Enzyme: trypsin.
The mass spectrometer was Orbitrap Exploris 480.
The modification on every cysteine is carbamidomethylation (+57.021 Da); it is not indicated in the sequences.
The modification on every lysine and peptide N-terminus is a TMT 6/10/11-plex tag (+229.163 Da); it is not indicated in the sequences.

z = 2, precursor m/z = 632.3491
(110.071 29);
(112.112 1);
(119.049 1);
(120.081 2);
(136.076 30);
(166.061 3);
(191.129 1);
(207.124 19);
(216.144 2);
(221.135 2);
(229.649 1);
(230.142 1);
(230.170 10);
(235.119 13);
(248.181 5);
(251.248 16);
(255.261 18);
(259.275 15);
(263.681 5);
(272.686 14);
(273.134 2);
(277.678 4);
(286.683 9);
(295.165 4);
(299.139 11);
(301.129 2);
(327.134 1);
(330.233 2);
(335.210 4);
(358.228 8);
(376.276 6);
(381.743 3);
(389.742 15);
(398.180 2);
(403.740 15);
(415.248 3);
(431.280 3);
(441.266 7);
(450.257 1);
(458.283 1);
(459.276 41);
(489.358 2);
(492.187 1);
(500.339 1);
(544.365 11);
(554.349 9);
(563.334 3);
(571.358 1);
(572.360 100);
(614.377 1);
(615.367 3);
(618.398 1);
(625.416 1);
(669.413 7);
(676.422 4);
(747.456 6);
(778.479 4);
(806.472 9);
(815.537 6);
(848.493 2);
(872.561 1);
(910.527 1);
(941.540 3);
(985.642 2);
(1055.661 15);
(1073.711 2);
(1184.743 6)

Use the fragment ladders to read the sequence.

The neutral mass calculated from the precursor m/z 632.3491 and charge 2+ is 1262.684 Da.

b fragments, read from the N-terminus, starting with one proton (1.007):
b1 358.228: +357.221 = Q with the terminal +229.16
b2 459.276: +101.048 = T
b3 572.360: +113.084 = L/I
b4 669.413: +97.053 = P
b5 806.472: +137.059 = H
Subtract the last b ion from the whole peptide (MH+, less water): 439.21 = a stretch of undetermined residues

Combined: QTLPH[439.21 Da]. These steps give only the mass of each gap. Any L could be I.

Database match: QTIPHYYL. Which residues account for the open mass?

YYL accounts for the 439.21 gap (calc. 439.211).
The whole peptide comes to 1262.686 Da, against 1262.684 measured.

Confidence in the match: 98%
Labelled peaks:
y2	295.165
b1	358.228
b2	459.276
b3	572.360
b4	669.413
b5	806.472
b5^2	403.740
b2-H2O	441.266
b3-H2O	554.349
a1	330.233
a2	431.280
a3	544.365
a5	778.479
int PH-CO	207.124
int PH	235.119
int HY-CO	273.134
int YY-CO	299.139
int HY	301.129
int YY	327.134
int PHY	398.180
immonium H	110.071
immonium Y	136.076
intact tag	230.170